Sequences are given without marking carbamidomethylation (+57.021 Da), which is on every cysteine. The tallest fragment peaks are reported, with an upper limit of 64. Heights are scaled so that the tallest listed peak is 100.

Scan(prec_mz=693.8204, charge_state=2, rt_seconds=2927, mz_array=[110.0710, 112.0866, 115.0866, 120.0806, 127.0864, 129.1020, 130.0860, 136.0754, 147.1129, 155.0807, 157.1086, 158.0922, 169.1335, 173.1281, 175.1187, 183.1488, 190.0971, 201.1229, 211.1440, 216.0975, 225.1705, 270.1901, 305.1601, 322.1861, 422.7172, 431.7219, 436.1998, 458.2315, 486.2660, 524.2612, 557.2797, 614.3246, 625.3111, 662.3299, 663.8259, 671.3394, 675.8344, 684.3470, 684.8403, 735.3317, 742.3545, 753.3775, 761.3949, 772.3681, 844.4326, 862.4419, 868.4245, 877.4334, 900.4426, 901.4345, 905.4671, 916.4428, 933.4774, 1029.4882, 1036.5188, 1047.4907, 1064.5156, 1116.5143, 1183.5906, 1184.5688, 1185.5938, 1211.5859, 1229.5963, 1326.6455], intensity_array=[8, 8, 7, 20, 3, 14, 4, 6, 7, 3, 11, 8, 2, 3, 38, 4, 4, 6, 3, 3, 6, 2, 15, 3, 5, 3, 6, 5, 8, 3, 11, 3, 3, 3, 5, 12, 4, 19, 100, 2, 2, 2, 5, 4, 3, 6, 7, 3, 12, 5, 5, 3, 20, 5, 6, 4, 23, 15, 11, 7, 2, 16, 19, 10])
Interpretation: (-17.03)-QNRFNVYCFR, 0.90
PTMs: cyclisation to pyroglutamate on the N-terminus
Mass error: -2.6 ppm
Share of listed intensity explained: 20%
Cleavages seen: 3 of 9
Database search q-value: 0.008
From protein: Brevican core protein (Bcan, Q61361)
Species: Mus musculus
Peaks accounted for: y1 at 175.12, F immonium at 120.08, y2-NH3 at 305.16, y1-H2O at 157.11, y1-NH3 at 158.09, R-NH3 immonium at 112.09, Y immonium at 136.08, y2 at 322.19, b6 at 742.35
Probably mixed in: RISEQFTAMFR (2+), giving b2 at 270.19, b4 at 486.27, y4 at 524.26, b5 at 614.32, y5 at 625.31, b6 at 761.39, b7 at 862.44, y7 at 900.44, b8 at 933.48, y8 at 1029.49, b9 at 1064.52, y9 at 1116.51, b10 at 1211.59, y10 at 1229.60

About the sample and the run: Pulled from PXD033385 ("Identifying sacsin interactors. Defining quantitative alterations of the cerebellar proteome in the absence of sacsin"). Organisms in this study: Homo sapiens and Mus musculus. Recorded for this sample: strain: C57BL/6; material: cerebellum; genotype: wild type; extract: whole tissue lysate (8 M urea); method: Orbitrap Exploris 480. Digestion was done with trypsin. Note that fragmentation was by HCD.